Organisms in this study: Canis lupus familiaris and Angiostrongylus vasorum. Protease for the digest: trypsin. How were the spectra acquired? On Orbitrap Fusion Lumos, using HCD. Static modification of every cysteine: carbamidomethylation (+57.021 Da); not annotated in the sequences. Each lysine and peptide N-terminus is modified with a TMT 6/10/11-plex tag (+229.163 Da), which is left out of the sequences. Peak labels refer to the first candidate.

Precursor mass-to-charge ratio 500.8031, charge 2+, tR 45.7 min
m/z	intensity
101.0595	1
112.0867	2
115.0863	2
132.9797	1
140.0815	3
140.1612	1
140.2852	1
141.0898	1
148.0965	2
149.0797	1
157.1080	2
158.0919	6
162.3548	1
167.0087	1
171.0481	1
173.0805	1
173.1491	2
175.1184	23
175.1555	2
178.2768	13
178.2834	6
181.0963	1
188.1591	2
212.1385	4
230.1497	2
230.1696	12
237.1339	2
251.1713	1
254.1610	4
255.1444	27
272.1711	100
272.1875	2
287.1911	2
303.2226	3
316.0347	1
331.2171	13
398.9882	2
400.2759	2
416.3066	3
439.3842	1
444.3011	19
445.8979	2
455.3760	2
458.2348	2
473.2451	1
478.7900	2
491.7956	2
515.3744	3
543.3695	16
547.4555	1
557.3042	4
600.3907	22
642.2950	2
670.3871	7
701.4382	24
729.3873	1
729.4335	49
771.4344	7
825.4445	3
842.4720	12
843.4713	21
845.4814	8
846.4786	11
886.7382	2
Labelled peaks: 112.09 = R-17 immonium, 157.11 = y1-18, 158.09 = y1-17, 175.12 = y1, 230.17 = tag ion, 254.16 = y2-18, 255.14 = y2-17, 272.17 = y2, 303.22 = a1, 331.22 = b1, 416.31 = a2, 444.30 = b2, 458.23 = y4, 491.80 = p-18^2, 515.37 = a3, 543.37 = b3, 557.30 = y5, 600.39 = b4, 670.39 = y6, 701.44 = a5, 729.43 = b5
Peptide candidates:
1) TLVGEPR	0.99
Mods: only the fixed ones
Intensity explained: 72%
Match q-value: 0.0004
Peptide ends: one end was not made by the enzyme
Residues whose order the peaks leave open: none